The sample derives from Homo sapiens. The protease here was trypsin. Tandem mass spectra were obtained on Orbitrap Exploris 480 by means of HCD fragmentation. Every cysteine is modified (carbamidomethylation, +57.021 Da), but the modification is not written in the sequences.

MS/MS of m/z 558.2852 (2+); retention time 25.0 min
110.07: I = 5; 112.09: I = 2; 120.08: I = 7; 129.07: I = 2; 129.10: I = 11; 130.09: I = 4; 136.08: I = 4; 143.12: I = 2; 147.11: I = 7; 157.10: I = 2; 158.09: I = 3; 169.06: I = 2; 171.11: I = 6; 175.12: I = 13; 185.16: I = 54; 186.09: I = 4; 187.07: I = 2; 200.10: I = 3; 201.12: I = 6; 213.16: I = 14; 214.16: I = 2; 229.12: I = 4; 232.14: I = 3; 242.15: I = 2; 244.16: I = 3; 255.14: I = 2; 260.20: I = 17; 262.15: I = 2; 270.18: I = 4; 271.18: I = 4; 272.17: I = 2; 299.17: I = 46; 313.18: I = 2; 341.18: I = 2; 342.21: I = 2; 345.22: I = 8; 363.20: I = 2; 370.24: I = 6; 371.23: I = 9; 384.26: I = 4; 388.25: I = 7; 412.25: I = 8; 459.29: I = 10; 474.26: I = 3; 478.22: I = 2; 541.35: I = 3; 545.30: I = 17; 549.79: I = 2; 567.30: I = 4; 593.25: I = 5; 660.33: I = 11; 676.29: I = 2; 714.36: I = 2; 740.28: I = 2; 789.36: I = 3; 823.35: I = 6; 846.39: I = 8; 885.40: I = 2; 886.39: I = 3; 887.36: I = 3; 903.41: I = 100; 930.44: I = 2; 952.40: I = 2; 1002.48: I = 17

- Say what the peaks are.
  175.12 = y1 +R, 232.14 = y2 +G, 345.22 = y3 +L, 474.26 = y4 +E, 545.30 = y5 +A, 660.33 = y6 +D, 789.36 = y7 +E, 846.39 = y8 +G, 903.41 = y9 +G, 1002.48 = y10 +V, 213.16 = b2 +IV, 270.18 = b3 +G, 158.09 = y1-NH3, 885.40 = y9-H2O, 185.16 = a2, 129.10 = int(VG-CO), 143.12 = int(LG-CO), 157.10 = int(VG), 169.06 = int(GE-H2O), 171.11 = int(LG), 187.07 = int(GE), 112.09 = imm(R-NH3)

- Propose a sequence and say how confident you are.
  {"IVGGEDAELGR": "99%"}